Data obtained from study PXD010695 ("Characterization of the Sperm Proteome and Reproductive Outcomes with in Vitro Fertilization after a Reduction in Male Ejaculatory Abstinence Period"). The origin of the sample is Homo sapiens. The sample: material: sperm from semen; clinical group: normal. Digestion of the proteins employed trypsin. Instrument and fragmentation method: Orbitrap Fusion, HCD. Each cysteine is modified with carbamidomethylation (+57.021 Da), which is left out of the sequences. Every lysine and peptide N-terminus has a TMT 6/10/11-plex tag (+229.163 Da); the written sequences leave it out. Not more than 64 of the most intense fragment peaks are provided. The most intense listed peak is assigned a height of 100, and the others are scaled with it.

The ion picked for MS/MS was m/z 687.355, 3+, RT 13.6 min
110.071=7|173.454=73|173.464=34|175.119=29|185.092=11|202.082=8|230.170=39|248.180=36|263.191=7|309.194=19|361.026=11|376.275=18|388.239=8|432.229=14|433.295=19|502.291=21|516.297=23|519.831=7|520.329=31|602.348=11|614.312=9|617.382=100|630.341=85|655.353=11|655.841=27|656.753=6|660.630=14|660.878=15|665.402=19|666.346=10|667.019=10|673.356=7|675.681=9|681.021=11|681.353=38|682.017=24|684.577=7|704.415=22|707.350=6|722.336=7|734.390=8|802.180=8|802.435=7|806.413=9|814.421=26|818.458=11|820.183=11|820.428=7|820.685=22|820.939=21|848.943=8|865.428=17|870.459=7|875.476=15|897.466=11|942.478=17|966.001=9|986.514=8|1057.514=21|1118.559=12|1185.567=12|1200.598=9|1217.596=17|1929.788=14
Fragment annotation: 376.275 [y1 +K] | 433.295 [y2 +G] | 520.329 [y3 +S] | 617.382 [y4 +P] | 309.194 [y4^2+] | 704.415 [y5 +S] | 818.458 [y6 +N] | 875.476 [y7 +G] | 1118.559 [y9 +DQ] | 388.239 [b2 +GT] | 516.297 [b3 +Q] | 630.341 [b4 +N] | 814.421 [b6 +PS] | 942.478 [b7 +Q] | 1057.514 [b8 +D] | 1185.567 [b9 +Q] | 986.514 [y8-NH3] | 707.350 [y12-NH3^2+] | 602.348 [a4] | 681.353 [prec-H2O^3+] | 185.092 [int(PS)] | 202.082 [int(NS)] | 230.170 [whole tag]
Leading candidate: GTQNPSQDQGNSPSGK (99%)
Modified residues: only the fixed ones
Molecular formula: C78[13C]8H140N24[15N]2O32
Monoisotopic mass: 2059.0336 Da
Explained intensity: 48%
Cleavages seen: 13 of 15
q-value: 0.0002
Neutral mass: 2059.043 Da
Residues whose order the peaks leave open: G1-T2, P5-S6